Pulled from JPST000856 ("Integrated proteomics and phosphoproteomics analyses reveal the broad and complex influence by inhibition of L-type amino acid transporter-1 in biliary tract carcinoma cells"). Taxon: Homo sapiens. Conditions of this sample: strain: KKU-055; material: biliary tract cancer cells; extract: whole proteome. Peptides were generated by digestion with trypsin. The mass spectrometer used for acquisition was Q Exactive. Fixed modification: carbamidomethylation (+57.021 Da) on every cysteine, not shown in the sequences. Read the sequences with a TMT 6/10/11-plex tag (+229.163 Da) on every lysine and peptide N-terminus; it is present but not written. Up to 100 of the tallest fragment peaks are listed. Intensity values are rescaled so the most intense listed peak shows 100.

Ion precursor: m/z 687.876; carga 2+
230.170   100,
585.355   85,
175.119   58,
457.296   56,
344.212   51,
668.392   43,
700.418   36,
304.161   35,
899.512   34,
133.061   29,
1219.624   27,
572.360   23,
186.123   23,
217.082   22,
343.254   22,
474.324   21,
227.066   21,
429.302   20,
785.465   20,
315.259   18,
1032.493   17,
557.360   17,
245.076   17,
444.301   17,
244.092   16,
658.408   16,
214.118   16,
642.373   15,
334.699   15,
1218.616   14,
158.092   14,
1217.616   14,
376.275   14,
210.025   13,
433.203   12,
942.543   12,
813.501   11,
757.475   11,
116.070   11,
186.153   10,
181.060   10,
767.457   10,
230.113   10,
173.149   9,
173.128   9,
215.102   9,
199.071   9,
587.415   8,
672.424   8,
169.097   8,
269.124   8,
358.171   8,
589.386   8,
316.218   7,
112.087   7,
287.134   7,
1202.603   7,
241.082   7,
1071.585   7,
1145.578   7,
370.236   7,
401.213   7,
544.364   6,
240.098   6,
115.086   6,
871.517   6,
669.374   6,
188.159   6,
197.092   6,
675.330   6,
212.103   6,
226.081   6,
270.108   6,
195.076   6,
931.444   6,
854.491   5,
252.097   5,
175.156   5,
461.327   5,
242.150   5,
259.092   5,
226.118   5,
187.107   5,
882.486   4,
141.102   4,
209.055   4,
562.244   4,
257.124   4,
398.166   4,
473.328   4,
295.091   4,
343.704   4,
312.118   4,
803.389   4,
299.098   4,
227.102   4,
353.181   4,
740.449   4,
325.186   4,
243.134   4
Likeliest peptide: LTQQLEEER
Estimated confidence: 99%
Next best: -
Modified residues: only the fixed ones
Elemental formula: C55[13C]4H100N15[15N]O21
Calculated mass: 1373.7353 Da
Explained intensity: 32%
Protein: Shootin-1 (SHTN1, A0MZ66)
Protein's organism: Homo sapiens
Order not fixed by the main ion series: none
Peaks accounted for:
* 230.17 = intact tag
* 175.12 = y1
* 700.42 = b4
* 304.16 = y2
* 572.36 = b3
* 343.25 = b1
* 315.26 = a1
* 1032.49 = y8
* 444.30 = b2
* 158.09 = y1-NH3
* 433.20 = y3
* 942.54 = b6
* 813.50 = b5
* 672.42 = a4
* 358.17 = int. TQQ
* 112.09 = R-NH3 immonium
* 287.13 = y2-NH3
* 1071.59 = b7
* 544.36 = a3
* 675.33 = y5
* 931.44 = y7
* 562.24 = y4
* 803.39 = y6